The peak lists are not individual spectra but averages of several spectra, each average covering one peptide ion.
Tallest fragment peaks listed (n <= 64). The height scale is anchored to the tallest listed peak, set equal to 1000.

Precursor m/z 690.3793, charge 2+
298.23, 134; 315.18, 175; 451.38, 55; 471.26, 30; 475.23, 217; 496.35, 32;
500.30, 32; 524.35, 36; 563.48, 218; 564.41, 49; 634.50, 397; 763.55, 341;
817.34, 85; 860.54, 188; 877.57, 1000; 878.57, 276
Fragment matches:
ion	m/z
y8	877.57
y6	634.50
y7	763.55
y8 isotope	878.57
y5	563.48
a4	475.23
y8-NH3	860.54
b7	817.34
y5 isotope	564.41
Ranking:
1. Q[Gln->pyro-Glu]YDINEAIALL[Label:13C(6)]K [0.90]
PTMs: cyclisation to pyroglutamate on Q1 and a heavy SILAC label on L11 | Chemical formula: C57[13C]6H100N14O20 | Matched intensity: 85% | Protein: Large ribosomal subunit protein uL1 (rplA, P0A7L0) | Stretches of unproven order: Q1-I4, I8-K12

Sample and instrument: The specimen is from Escherichia coli. How were the ions fragmented? By HCD. Low-resolution MS/MS; allow 0.5 m/z on fragment masses.